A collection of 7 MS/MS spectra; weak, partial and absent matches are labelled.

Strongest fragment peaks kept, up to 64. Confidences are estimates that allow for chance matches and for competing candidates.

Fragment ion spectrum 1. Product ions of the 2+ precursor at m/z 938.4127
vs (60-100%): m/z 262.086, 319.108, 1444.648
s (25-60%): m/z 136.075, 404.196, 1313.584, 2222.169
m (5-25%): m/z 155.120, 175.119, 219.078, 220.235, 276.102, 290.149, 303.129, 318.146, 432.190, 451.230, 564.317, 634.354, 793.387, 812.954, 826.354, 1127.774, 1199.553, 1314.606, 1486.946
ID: (carb)-AM(ox)GIMNC(cam)FVNDIFER
P(correct): 0.85
Chemical formula: C79H122N22O25S3; Neutral mass: 1874.811 Da
Fragment ions: {"175.119": "y1", "262.086": "b2", "318.146": "int. M(ox)GI", "319.108": "b3", "404.196": "a4", "432.190": "b4", "451.230": "y3", "564.317": "y4", "793.387": "y6", "1199.553": "y9", "1313.584": "y10", "1444.648": "y11"}

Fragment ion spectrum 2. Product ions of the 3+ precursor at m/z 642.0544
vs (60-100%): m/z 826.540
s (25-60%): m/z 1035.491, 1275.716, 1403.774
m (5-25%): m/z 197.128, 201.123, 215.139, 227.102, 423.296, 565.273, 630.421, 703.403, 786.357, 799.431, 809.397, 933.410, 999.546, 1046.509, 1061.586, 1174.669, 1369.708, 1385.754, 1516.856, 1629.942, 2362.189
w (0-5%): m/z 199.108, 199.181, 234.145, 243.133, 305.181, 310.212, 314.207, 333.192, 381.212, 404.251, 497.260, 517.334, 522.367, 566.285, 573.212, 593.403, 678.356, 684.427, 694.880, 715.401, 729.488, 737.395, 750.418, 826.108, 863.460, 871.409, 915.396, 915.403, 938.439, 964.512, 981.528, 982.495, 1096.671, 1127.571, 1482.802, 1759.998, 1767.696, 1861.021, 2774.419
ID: no reliable match
Neutral mass: 1923.141 Da

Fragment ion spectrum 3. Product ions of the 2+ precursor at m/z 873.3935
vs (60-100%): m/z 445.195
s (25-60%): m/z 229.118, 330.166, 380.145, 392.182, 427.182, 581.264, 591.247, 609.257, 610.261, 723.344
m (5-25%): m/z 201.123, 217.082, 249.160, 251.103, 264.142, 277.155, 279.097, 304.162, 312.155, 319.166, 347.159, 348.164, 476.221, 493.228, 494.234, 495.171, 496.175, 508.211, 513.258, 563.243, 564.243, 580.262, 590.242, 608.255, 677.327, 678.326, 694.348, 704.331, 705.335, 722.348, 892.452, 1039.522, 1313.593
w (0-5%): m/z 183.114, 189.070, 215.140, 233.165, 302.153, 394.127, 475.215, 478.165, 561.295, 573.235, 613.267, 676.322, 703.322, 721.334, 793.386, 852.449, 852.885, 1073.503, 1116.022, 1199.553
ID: MGIMNC(cam)FVNDIFER
P(correct): 0.85
Chemical formula: C75H116N20O22S3; Neutral mass: 1744.772 Da
Fragment ions: {"189.070": "b2", "302.153": "b3", "304.162": "y2", "793.386": "y6", "892.452": "y7", "1039.522": "y8", "1199.553": "y9", "1313.593": "y10"}

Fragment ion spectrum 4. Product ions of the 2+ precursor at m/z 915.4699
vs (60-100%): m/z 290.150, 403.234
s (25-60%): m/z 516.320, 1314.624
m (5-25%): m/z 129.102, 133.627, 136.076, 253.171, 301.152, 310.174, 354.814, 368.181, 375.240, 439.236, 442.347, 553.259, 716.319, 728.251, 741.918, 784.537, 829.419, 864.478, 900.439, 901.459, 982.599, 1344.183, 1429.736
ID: (carb)-VFLLGEEVALYDGAYK
P(correct): 0.90
Chemical formula: C86H128N18O26; From protein: Pyruvate dehydrogenase E1 component subunit beta (NEMVEDRAFT_v1g236978, A7S6S9); Neutral mass: 1828.925 Da
Fragment ions: {"129.102": "y1-H2O", "136.076": "Y immonium", "290.150": "b2", "310.174": "y2", "375.240": "a3", "403.234": "b3", "516.320": "b4", "553.259": "y5", "716.319": "y6", "829.419": "y7", "900.439": "y8", "1314.624": "y12"}

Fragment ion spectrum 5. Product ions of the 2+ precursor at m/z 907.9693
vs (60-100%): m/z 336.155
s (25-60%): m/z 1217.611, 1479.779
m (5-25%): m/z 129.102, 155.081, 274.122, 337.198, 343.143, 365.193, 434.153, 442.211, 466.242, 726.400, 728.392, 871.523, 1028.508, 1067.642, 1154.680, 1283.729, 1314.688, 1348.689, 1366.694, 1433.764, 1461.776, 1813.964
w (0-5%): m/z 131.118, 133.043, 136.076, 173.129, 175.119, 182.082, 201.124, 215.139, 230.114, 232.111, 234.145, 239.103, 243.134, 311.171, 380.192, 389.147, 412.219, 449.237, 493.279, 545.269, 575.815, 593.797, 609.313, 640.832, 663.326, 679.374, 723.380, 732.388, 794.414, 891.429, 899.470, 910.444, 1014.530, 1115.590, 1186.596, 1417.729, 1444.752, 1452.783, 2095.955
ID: GLGHTGGTLDKLESIPGY
P(correct): 0.90
Chemical formula: C80H127N21O27; From protein: Thymidine phosphorylase (NEMVEDRAFT_v1g241446, A7RXX2); Neutral mass: 1813.924 Da
Fragment ions: {"136.076": "Y immonium", "155.081": "int. PG", "173.129": "int. SI-CO", "182.082": "y1", "201.124": "int. SI", "215.139": "int. TL", "239.103": "y2", "243.134": "int. LE", "336.155": "y3", "337.198": "a4", "365.193": "b4", "449.237": "y4", "466.242": "b5", "575.815": "b12²⁺", "663.326": "b8-H2O", "794.414": "b9", "891.429": "b10-H2O", "1348.689": "b14-H2O", "1366.694": "b14", "1461.776": "b15-H2O", "1479.779": "b15"}

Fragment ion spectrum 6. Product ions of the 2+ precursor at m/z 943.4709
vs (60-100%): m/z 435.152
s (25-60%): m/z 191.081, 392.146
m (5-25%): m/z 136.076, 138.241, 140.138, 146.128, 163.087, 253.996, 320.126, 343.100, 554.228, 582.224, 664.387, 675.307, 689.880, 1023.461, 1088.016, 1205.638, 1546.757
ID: (carb)-FEDFVQSVDIAAFNKI
P(correct): 0.40
Neutral mass: 1884.927 Da
Fragment ions: {"163.087": "a1", "191.081": "b1", "320.126": "b2", "392.146": "int. EDF", "435.152": "b3", "554.228": "a4", "582.224": "b4", "1205.638": "y11"}

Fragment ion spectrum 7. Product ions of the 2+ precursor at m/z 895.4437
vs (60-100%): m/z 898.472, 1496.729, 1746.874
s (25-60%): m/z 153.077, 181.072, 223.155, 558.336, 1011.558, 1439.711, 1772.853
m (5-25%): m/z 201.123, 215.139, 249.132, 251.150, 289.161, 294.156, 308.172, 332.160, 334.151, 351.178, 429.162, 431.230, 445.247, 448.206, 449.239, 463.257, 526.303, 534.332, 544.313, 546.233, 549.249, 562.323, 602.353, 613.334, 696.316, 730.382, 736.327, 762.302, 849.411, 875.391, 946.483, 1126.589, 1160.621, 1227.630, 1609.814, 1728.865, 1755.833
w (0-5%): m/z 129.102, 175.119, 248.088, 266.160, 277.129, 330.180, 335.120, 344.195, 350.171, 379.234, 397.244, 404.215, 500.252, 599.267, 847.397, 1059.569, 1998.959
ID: (carb)-HIGPDTDIPAGDIGVGGR
P(correct): 0.90
Chemical formula: C75H120N24O27; From protein: Glutamate dehydrogenase (NEMVEDRAFT_v1g169502, A7SE06); Neutral mass: 1788.873 Da
Fragment ions: {"153.077": "a1", "175.119": "y1", "181.072": "b1", "266.160": "a2", "289.161": "y3", "294.156": "b2", "351.178": "b3", "429.162": "int. PDTD", "445.247": "y5", "558.336": "y6", "730.382": "y8", "898.472": "y10", "1011.558": "y11", "1126.589": "y12", "1227.630": "y13", "1439.711": "y15", "1496.729": "y16", "1609.814": "y17"}

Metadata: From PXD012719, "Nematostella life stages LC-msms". The sample derives from Nematostella vectensis. The proteins had been digested by trypsin. The instrument used was Q Exactive. These are deconvoluted peaks, so an ion of higher charge, the precursor included, can appear at its 1+ m/z.